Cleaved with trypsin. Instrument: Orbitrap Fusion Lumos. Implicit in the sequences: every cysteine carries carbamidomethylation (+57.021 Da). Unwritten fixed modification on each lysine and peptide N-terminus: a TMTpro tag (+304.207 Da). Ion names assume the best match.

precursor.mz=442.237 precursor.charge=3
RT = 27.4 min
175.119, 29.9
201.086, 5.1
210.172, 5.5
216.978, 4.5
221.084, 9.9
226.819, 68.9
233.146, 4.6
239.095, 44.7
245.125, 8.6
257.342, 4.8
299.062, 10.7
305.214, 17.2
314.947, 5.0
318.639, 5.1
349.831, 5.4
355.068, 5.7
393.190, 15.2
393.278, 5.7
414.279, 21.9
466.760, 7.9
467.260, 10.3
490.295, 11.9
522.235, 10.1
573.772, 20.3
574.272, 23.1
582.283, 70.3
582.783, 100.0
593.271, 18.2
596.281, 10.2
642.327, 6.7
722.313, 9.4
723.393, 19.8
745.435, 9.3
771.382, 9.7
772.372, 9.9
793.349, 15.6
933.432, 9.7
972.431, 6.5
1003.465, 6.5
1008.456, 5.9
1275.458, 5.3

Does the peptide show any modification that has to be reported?
No, none.

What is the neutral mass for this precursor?
1323.689 Da, calculated as (m/z − 1.00728) × 3.

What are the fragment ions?
y1+ at 175.119; y2-NH3+ at 245.125; cleaved tag at 305.214; y3+ at 393.190; b6++ at 466.760; y4+ at 522.235; y5+ at 593.271; y6+ at 722.313; y7+ at 793.349

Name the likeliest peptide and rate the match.
ARAEAEMSR, 99%